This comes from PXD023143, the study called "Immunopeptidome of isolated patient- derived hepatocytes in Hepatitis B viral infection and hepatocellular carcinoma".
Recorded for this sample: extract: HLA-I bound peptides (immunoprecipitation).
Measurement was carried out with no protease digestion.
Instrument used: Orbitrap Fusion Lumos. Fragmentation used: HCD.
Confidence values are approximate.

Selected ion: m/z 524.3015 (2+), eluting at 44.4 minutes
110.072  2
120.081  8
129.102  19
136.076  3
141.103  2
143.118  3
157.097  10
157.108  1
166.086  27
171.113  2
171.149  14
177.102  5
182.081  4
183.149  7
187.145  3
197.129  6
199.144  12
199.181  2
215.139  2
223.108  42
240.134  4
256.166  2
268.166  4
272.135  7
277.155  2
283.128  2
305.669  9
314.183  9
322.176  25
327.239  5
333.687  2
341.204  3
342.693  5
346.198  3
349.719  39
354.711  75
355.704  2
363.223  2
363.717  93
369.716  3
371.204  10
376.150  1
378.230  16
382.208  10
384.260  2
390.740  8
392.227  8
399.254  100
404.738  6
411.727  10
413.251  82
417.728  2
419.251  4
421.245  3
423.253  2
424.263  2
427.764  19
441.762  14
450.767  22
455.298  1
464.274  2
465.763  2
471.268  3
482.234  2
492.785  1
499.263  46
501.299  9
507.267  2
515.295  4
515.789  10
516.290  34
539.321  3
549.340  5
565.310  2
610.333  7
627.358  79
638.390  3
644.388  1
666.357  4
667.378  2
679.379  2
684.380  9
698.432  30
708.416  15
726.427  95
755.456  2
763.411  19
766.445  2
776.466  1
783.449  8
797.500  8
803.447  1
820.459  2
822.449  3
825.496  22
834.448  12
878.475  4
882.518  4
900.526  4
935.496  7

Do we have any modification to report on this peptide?
No reportable modification.

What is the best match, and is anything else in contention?
RDVQKVVGF (prob. 99%)

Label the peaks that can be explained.
120.081 is imm F | 129.102 is int. VG-CO | 157.097 is int. VG | 166.086 is y1 | 171.149 is int. VV-CO | 199.144 is int. VV | 223.108 is y2 | 256.166 is int. VVG | 272.135 is b2 | 305.669 is b5-NH3^2 | 314.183 is b5^2 | 322.176 is y3 | 327.239 is int. KVV | 354.711 is b6-H2O^2 | 363.717 is b6^2 | 371.204 is b3 | 384.260 is int. KVVG | 404.738 is b7-NH3^2 | 413.251 is b7^2 | 421.245 is y4 | 441.762 is b8^2 | 455.298 is int. VQKV | 471.268 is a4 | 482.234 is b4-NH3 | 499.263 is b4 | 515.295 is prec-H2O^2 | 515.789 is prec-NH3^2 | 549.340 is y5 | 610.333 is b5-NH3 | 627.358 is b5 | 698.432 is a6 | 708.416 is b6-H2O | 726.427 is b6 | 776.466 is y7 | 797.500 is a7 | 825.496 is b7 | 882.518 is b8

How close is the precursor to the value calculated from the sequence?
Theoretical m/z 524.3009; mass error +1.1 ppm.

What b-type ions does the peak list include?
b2, b3, b4, b5, b6, b7 and b8.

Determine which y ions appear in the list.
y1, y2, y3, y4, y5 and y7.